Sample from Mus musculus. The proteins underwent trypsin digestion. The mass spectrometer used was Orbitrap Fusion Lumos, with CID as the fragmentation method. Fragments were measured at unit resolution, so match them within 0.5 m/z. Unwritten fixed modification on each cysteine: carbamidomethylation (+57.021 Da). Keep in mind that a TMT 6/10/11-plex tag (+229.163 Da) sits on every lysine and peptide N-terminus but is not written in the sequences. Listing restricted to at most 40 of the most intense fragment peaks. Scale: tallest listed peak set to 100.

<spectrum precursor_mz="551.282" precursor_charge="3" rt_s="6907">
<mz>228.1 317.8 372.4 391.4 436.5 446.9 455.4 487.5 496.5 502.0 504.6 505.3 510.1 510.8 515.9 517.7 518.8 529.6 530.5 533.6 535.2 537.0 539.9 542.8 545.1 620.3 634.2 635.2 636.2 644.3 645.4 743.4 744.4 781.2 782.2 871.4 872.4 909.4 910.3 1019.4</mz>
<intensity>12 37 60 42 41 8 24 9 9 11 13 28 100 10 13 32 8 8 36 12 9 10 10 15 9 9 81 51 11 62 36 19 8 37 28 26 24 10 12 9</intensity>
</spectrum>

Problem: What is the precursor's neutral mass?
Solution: The neutral mass is 1650.824 Da, from (m/z − 1.00728) × 3.

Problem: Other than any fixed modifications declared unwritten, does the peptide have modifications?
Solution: No, nothing to report.

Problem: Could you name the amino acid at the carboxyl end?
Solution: R, that is, arginine.

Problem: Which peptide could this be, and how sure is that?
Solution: SEVVVQFPCSDR (high, 99%)

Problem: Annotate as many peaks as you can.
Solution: 537.0 -> y4 | 634.2 -> y5 +P | 317.8 -> y5++ | 781.2 -> y6 +F | 391.4 -> y6++ | 909.4 -> y7 +Q | 455.4 -> y7++ | 504.6 -> y8++ +V | 644.3 -> b4 | 743.4 -> b5 +V | 871.4 -> b6 +Q | 436.5 -> b6++ | 510.1 -> b7++ +F | 446.9 -> y7-NH3++ | 744.4 -> b5 isotope